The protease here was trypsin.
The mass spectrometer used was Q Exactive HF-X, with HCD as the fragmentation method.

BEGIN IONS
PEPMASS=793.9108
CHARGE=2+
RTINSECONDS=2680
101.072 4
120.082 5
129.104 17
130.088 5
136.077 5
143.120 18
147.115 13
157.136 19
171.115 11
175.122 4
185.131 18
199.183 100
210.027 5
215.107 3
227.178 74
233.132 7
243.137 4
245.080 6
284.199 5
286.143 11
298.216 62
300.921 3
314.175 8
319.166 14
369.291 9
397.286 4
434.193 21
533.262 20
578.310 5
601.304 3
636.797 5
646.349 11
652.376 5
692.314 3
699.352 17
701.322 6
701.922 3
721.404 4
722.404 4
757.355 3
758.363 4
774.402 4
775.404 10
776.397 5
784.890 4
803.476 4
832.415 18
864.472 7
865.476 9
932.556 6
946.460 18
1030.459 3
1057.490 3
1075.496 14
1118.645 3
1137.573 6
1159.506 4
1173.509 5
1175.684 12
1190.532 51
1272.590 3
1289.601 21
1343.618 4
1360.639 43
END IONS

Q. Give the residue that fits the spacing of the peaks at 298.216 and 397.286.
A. Here the gap is 99.070, a match for valine (V) with its residue mass of 99.068.

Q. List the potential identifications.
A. LIAVDENGEIVDGDK (99%)

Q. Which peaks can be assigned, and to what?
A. y1-H2O 129.104; y1-NH3 130.088; int AV-CO 143.120; y1 147.115; int IA-CO 157.136; int AV 171.115; int IA 185.131; a2 199.183; int VD 215.107; b2 227.178; int EI 243.137; int DE 245.080; int IAV 284.199; int AVD 286.143; b3 298.216; y3 319.166; a4 369.291; b4 397.286; y4 434.193; y5 533.262; y12-NH3^2+ 636.797; y6 646.349; y7-NH3 758.363; y8 832.415; y9 946.460; y10-H2O 1057.490; y10 1075.496; y11-NH3 1173.509; y11 1190.532; y12 1289.601; y13-NH3 1343.618; y13 1360.639

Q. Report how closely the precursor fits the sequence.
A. The theoretical m/z is 793.8990, which gives an error of +14.8 ppm.

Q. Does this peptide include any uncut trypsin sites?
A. No, none.

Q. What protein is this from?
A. Phosphoglucosamine mutase (glmM, A0ABS7V340, Leuconostoc gelidum), residues 253 to 267; the same sequence is also encoded elsewhere (other genes: 1).

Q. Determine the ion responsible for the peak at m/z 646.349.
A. m/z: 646.349 | Ion: y6 | Description: the last 6 residues (IVDGDK), charge 1+